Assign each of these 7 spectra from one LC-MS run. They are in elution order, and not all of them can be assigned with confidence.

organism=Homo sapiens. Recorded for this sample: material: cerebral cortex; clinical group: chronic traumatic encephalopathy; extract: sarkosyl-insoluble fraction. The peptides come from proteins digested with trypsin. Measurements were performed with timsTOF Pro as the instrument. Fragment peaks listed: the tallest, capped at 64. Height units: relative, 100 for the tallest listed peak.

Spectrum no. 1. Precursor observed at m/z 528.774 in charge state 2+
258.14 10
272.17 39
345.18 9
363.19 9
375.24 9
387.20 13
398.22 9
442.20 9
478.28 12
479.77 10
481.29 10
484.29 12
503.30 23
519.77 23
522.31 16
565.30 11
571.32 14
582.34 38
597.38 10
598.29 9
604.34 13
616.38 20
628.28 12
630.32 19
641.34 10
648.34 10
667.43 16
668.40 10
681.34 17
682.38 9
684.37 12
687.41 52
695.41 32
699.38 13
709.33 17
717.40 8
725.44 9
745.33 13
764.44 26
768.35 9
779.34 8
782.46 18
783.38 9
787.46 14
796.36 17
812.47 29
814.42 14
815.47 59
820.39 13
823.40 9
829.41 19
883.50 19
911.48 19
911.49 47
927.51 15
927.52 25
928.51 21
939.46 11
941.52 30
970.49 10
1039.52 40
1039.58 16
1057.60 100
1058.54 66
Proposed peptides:
1) DESGAIHVTK (probable, 90%)
What each peak is:
398.22 y8-17^2
484.29 y4
519.77 parent-18^2
597.38 y5
668.40 y6
725.44 y7
812.47 y8
941.52 y9

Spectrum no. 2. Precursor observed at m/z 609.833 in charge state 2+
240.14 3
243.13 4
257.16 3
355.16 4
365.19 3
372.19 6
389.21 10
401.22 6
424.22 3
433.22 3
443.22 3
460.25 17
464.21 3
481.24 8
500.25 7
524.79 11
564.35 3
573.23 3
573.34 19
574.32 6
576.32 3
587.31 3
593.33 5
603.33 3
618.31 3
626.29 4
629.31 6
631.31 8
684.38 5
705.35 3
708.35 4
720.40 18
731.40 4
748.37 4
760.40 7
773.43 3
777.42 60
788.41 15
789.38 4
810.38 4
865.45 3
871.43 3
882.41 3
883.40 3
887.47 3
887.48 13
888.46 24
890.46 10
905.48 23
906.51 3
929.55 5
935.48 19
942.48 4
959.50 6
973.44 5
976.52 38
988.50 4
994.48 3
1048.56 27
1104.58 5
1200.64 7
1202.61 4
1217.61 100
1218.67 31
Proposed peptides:
1) ELAQGFLANQK (secure, 99%)
What each peak is:
243.13 b2
257.16 y2-18
372.19 y3-17
389.21 y3
424.22 b4-18
443.22 y4-17
460.25 y4
481.24 b5-18
573.34 y5
720.40 y6
760.40 y7-17
777.42 y7
888.46 y8-17
905.48 y8
959.50 y9-17
976.52 y9

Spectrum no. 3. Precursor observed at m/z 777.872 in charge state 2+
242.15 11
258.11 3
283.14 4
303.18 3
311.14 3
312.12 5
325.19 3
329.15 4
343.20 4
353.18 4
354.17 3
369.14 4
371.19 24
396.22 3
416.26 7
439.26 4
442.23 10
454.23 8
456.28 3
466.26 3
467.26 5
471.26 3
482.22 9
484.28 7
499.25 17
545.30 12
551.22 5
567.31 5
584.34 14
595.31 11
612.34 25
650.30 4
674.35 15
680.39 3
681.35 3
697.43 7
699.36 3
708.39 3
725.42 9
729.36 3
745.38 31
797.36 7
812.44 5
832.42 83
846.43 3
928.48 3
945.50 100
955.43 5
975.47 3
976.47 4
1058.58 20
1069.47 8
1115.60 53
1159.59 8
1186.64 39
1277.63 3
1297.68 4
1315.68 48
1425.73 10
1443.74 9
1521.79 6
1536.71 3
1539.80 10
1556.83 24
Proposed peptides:
1) DLGSLNGTFVNDM[Oxidation]R (probable, 90%)
What each peak is:
551.22 y4
650.30 y5
797.36 y6
955.43 y8
1069.47 y9

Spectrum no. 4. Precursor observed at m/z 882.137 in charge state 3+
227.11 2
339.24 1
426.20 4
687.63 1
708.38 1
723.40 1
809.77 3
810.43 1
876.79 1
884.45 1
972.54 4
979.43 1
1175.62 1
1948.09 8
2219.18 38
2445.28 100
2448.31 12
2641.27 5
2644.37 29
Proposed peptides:
1) AQPEPC[Propionamide]PGPTGEVPLKPLSSSGGLVR (uncertain, 60%)
2) something else (uncertain, 40%)
What each peak is:
339.24 int(PLK)
426.20 b4
972.54 y10
1948.09 y20
2219.18 y22
2445.28 y24
2644.37 parent

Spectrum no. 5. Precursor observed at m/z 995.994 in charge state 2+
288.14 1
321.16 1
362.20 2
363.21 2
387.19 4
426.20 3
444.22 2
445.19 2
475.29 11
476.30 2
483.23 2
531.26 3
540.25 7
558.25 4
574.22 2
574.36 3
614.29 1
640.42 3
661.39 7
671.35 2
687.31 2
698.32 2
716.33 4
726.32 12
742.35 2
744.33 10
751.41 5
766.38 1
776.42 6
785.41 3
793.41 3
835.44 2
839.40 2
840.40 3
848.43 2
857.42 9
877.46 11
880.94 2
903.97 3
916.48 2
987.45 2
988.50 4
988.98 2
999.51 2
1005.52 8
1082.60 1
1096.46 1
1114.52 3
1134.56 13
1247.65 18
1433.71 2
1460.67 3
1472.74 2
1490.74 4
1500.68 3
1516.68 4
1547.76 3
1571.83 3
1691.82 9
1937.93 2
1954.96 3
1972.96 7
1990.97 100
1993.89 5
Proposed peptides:
1) EGLSGGGWLEQTDSVLTNK (secure, 99%)
What each peak is:
362.20 y3
387.19 b4
426.20 b5-18
475.29 y4
483.23 b6-18
540.25 b7-18
558.25 b7
574.36 y5
661.39 y6
716.33 a8
726.32 b8-18
744.33 b8
776.42 y7
839.40 b9-18
857.42 b9
877.46 y8
988.50 y9-17
1005.52 y9
1114.52 b11
1134.56 y10
1247.65 y11
1433.71 y12
1472.74 y13-18
1490.74 y13
1516.68 b15
1547.76 y14
1691.82 y16
1990.97 parent

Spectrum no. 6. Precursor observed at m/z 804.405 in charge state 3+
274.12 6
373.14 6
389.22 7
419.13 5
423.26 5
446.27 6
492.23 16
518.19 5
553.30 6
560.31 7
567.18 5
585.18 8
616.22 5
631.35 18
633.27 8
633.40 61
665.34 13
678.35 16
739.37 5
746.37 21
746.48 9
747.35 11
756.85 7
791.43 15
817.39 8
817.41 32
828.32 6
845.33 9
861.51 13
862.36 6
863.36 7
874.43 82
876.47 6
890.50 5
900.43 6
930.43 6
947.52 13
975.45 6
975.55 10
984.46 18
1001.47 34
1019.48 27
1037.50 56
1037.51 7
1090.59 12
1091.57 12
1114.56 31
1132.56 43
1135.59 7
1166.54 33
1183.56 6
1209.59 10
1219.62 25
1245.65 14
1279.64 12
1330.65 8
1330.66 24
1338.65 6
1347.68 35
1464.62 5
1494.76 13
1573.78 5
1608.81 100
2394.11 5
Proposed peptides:
1) KNQM[Oxidation]DIATTLLEYGADANAVTR (secure, 99%)
What each peak is:
446.27 y4
560.31 y5
631.35 y6
633.27 b5
746.37 y7
817.39 b7
817.41 y8
874.43 y9
900.43 b8-18
1001.47 b9-18
1019.48 b9
1037.50 y10
1114.56 b10-18
1132.56 b10
1166.54 y11
1245.65 b11
1279.64 y12

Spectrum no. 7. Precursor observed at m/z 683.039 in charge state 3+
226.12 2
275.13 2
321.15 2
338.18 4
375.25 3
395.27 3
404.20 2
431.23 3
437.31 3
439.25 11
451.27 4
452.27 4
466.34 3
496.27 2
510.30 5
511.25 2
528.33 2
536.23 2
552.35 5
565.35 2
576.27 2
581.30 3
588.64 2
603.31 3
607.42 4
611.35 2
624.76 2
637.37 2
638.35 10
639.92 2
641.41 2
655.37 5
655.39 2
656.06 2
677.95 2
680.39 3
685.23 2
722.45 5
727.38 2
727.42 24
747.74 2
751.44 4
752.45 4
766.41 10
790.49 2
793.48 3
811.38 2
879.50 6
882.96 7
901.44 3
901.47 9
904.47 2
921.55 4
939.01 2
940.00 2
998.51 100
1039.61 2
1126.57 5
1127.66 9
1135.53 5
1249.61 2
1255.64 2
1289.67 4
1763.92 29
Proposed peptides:
1) AVLPLLDAQQPC[Propionamide]YLLYR (secure, 99%)
What each peak is:
226.12 int(QP)
338.18 y2
439.25 int(PLLD)
451.27 y3
510.30 int(PLLDA)
588.64 y14^3
607.42 b6
638.35 int(PLLDAQ)
722.45 b7
727.42 y5
793.48 b8
901.47 y6
921.55 b9
939.01 y15^2
998.51 y7
1126.57 y8
1763.92 y14